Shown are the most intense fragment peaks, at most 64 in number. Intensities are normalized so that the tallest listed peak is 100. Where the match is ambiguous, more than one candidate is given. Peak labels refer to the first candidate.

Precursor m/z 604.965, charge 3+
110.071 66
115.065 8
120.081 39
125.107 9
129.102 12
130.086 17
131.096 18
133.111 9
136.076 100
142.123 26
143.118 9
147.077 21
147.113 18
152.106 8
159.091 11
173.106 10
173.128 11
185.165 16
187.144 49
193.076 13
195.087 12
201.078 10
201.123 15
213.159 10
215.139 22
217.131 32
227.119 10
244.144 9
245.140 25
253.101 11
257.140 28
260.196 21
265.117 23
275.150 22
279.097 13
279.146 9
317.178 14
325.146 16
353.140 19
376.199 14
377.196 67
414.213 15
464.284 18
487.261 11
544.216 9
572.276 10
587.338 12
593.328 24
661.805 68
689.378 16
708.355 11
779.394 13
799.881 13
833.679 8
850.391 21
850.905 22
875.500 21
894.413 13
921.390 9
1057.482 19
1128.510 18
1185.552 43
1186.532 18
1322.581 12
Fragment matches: 110.071 (imm. H); 120.081 (imm. F); 129.102 (y1-H2O); 130.086 (y1-NH3); 136.076 (imm. Y); 147.113 (y1); 187.144 (a2); 195.087 (int HG); 215.139 (b2); 260.196 (y2); 265.117 (int TY); 279.097 (int YD); 414.213 (int YIH); 464.284 (y4); 593.328 (y5); 661.805 (y12++); 708.355 (y6); 779.394 (y7); 799.881 (y14++); 850.391 (y15++); 894.413 (y8); 1057.482 (y9); 1128.510 (y10); 1185.552 (y11); 1322.581 (y12)
Putative peptide: ITYIHGAYDADEGFIK (0.99)
Modifications: none
Elemental formula: C84H121N19O26
Theoretical neutral mass: 1811.8730 Da
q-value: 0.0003
Protein: Glucose-6-phosphate 1-dehydrogenase (LOC112275726, A9TFZ3)
Protein positions: 122-137
Taxon: Physcomitrium patens
Measured neutral mass: 1811.873 Da

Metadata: The sample was prepared from Physcomitrium patens. Sample conditions: material: protonema; treatment: high light; time: 1 h; mixed genotypes: wild type background (plastid roGFP2 sensor line) and gr1 knockout. Protease used: trypsin. Recorded with HCD fragmentation (instrument: Q Exactive).